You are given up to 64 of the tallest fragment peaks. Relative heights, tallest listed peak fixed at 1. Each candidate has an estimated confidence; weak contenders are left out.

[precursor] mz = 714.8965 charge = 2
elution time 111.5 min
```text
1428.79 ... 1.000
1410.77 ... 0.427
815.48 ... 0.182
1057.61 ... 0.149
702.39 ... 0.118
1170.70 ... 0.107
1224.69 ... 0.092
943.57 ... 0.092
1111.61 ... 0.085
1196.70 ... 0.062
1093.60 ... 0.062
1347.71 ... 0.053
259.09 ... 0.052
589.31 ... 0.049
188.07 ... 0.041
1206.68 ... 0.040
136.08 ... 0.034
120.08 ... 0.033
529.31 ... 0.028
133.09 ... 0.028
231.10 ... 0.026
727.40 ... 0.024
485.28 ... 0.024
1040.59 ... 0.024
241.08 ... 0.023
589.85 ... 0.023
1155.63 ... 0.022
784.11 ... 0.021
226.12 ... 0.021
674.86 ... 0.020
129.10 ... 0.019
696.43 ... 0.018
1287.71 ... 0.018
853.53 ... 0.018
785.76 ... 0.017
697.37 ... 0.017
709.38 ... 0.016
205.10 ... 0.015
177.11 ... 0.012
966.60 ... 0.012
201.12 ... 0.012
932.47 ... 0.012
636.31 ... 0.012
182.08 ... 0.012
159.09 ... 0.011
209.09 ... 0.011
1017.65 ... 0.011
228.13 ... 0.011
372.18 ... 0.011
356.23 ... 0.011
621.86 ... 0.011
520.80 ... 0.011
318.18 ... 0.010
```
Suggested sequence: EEINKIIRDLW (confident)
Modified residues: none
Molecular formula: C65H105N17O19
Precursor mass error: +0.8 ppm
Bond coverage: 8 of 10
From protein: DNA repair protein RAD50 (RAD50, Q92878)
Residues: 1141-1151
Species: Homo sapiens
Order taken from the database: R8-D9
Assignments:
ion	m/z
y(1)	205.10
y(2)	318.18
y(4)	589.31
y(5)	702.39
y(6)	815.48
y(7)	943.57
y(8)	1057.61
y(8)++	529.31
y(9)	1170.70
b(2)	259.09
b(3)	372.18
b(6)	727.40
b(9)	1111.61
b(10)	1224.69
y(8)-NH3	1040.59
y(8)-NH3++	520.80
b(2)-H2O	241.08
b(6)-H2O	709.38
b(9)-H2O	1093.60
b(10)-H2O	1206.68
a(2)	231.10
a(10)	1196.70
p	1428.79
internal INK	356.23
imm. W	159.09

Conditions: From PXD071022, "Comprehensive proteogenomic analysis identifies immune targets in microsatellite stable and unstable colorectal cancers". Taxonomy: Homo sapiens. No protease digestion was performed before the peptides were measured. These spectra were measured on Orbitrap Ascend.